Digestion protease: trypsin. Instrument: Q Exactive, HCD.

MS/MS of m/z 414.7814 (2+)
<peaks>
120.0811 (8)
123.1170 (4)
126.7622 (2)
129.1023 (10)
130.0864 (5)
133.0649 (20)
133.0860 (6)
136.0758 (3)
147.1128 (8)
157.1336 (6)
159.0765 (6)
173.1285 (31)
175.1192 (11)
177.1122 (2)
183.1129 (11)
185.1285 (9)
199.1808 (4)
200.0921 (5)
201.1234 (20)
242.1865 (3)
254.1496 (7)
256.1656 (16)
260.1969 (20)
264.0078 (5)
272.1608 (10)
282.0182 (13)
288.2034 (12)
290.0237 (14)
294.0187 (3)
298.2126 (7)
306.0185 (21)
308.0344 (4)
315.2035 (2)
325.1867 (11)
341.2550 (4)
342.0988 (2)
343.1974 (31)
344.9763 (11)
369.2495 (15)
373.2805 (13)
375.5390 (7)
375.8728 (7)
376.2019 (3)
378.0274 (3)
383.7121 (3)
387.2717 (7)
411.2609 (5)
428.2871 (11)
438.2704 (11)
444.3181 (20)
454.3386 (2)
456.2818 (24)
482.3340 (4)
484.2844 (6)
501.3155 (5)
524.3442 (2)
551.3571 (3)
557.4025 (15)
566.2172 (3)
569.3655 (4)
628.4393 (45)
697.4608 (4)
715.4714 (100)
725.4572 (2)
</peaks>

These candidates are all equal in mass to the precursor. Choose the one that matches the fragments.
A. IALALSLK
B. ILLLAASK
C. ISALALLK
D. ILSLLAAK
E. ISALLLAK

Pick C, ISALALLK. The b and y ions that match come to 8 for A, 2 for B, 11 for C, 2 for D and 7 for E.

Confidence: almost certain, 99%
Peak identities: 147.11 = y(1) | 260.20 = y(2) | 373.28 = y(3) | 444.32 = y(4) | 557.40 = y(5) | 628.44 = y(6) | 715.47 = y(7) | 201.12 = b(2) | 272.16 = b(3) | 456.28 = b(5) | 569.37 = b(6) | 129.10 = y(1)-H2O | 130.09 = y(1)-NH3 | 242.19 = y(2)-H2O | 697.46 = y(7)-H2O | 183.11 = b(2)-H2O | 254.15 = b(3)-H2O | 438.27 = b(5)-H2O | 551.36 = b(6)-H2O | 173.13 = a(2) | 428.29 = a(5) | 157.13 = internal AL-CO | 159.08 = internal SA | 185.13 = internal AL | 256.17 = internal ALA | 298.21 = internal LAL | 343.20 = internal SALA | 369.25 = internal ALAL